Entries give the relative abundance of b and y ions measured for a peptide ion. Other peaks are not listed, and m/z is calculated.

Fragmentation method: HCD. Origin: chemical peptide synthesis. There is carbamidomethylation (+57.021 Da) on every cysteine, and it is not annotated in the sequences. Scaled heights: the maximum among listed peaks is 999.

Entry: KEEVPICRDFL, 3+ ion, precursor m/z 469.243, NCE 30
[132.102,150] y1
[258.145,60] b2
[279.170,20] y2
[292.158,60] b5 2+
[355.668,10] y5 2+
[387.187,80] b3
[460.737,130] y7 2+
[486.256,839] b4
[550.298,90] y4
[564.279,220] b9 2+
[583.309,280] b5
[637.814,150] b10 2+
[696.393,50] b6
[710.329,999] y5
[823.413,150] y6
[920.466,50] y7

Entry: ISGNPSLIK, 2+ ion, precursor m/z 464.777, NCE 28
[147.113,40] y1
[201.123,210] b2
[260.197,30] y2
[372.188,40] b4
[373.281,20] y3
[469.241,20] b5
[556.273,30] b6
[557.366,240] y5
[669.357,40] b7
[671.409,40] y6
[728.430,539] y7
[815.462,999] y8

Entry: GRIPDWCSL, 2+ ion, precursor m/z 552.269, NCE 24
[132.102,240] y1
[214.130,50] b2
[219.134,859] y2
[327.214,240] b3
[363.190,120] b6 2+
[379.165,240] y3
[424.267,30] b4
[443.205,370] b7 2+
[486.721,490] b8 2+
[539.294,280] b5
[565.244,50] y4
[725.373,539] b6
[777.324,190] y6
[885.404,999] b7
[890.408,50] y7
[972.436,340] b8

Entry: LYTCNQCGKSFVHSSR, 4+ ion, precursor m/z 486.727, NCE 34
[175.119,210] y1
[243.625,290] y4 2+
[262.151,110] y2
[277.155,170] b2
[293.159,90] y5 2+
[349.183,549] y3
[366.693,40] y6 2+
[378.202,30] b3
[388.857,30] y10 3+
[410.209,170] y7 2+
[431.544,30] y11 3+
[469.558,40] y12 3+
[474.257,60] y8 2+
[486.242,999] y4
[502.767,150] y9 2+
[522.901,160] y13 3+
[556.584,220] y14 3+
[582.783,420] y10 2+
[585.310,310] y5
[610.939,30] y15 3+
[646.812,100] y11 2+
[703.833,500] y12 2+
[732.379,220] y6
[783.849,270] y13 2+
[819.411,440] y7
[834.372,130] y14 2+
[947.506,50] y8
[1004.527,150] y9
[1164.558,100] y10